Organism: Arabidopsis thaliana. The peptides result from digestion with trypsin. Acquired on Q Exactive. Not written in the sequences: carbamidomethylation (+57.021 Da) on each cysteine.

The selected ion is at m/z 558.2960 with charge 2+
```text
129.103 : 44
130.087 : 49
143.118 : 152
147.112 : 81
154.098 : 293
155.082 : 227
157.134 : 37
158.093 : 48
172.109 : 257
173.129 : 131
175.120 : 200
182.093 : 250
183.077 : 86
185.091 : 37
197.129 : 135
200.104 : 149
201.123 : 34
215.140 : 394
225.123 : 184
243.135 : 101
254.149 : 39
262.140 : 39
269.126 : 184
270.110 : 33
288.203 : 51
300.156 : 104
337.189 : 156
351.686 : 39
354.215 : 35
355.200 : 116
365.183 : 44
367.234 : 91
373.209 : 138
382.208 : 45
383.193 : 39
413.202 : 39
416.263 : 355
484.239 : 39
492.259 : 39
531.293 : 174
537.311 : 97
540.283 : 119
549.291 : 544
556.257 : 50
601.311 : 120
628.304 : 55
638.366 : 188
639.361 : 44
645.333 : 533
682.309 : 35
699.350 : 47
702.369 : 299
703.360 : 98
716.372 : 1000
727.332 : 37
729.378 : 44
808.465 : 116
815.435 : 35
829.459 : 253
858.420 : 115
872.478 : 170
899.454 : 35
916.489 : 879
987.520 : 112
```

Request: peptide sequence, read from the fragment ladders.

For the precursor at m/z 558.2960 in charge state 2+, the neutral mass is 1114.577 Da.

y series, C-terminal end first, starting from the mass of water plus a proton (19.018):
y1 175.120: +156.102 = R
y2 288.203: +113.083 = L/I
y3 416.263: +128.060 = Q
y4 531.293: +115.030 = D
y5 645.333: +114.040 = N
y6 716.372: +71.039 = A
y7 829.459: +113.087 = L/I
y8 916.489: +87.030 = S
y9 987.520: +71.031 = A
Gap from the last y ion to MH+: 128.06 = Q

Matched peptide: QASLANDQLR. Calculated mass: 1114.573 Da. The masses do not tell L from I, so that choice is not read from the ladders.

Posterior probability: 99%
Annotation: 158.093 is y1-NH3; 172.109 is a2; 173.129 is internal SL-CO; 175.120 is y1; 182.093 is b2-H2O; 183.077 is b2-NH3; 200.104 is b2; 201.123 is internal SL; 269.126 is b3-H2O; 270.110 is b3-NH3; 288.203 is y2; 382.208 is b4-H2O; 383.193 is b4-NH3; 416.263 is y3; 531.293 is y4; 549.291 is parent-H2O²⁺; 628.304 is y5-NH3; 645.333 is y5; 699.350 is y6-NH3; 716.372 is y6; 829.459 is y7; 899.454 is y8-NH3; 916.489 is y8; 987.520 is y9